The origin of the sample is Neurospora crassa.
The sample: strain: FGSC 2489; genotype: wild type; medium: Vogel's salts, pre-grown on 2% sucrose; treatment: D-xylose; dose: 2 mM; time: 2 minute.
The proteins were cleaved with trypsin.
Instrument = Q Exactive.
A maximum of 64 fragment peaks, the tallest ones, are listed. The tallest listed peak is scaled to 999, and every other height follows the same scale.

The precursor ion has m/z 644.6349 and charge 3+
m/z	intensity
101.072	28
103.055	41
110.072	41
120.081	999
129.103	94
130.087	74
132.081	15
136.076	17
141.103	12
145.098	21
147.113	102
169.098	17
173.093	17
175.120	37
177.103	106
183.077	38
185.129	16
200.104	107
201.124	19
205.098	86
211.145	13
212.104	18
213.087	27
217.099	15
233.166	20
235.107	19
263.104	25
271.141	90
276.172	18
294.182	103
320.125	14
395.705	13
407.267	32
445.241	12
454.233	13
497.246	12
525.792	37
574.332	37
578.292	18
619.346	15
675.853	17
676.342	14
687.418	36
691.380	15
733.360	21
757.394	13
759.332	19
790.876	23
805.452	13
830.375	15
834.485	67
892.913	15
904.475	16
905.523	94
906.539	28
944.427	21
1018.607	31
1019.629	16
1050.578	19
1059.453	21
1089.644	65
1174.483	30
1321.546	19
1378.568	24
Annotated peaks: y1 +K at 147.113; y2 +F at 294.182; y3 +I at 407.267; y5 +PD at 619.346; y8 +FRQ at 1050.578; y8²⁺ at 525.792; y11²⁺ +NAD at 675.853; y12²⁺ +D at 733.360; y13²⁺ +D at 790.876; y15²⁺ +GF at 892.913; b2 +FG at 205.098; y1-H2O at 129.103; y1-NH3 at 130.087; y2-H2O at 276.172; a2 at 177.103; internal PD at 213.087; internal FD-CO at 235.107; internal FD at 263.104; internal GFD at 320.125; internal QPDI at 454.233; internal RQPD at 497.246; imm(Q) at 101.072; imm(F) at 120.081
Top hit: FGFDDNADFRQPDIFK
Est. probability: 99%
Modified residues: none; Monoisotopic mass: 1930.8850 Da; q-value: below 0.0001; Protein: Succinate--CoA ligase [ADP-forming] subunit beta, mitochondrial (tca-9, Q9P567); Neutral mass: 1930.883 Da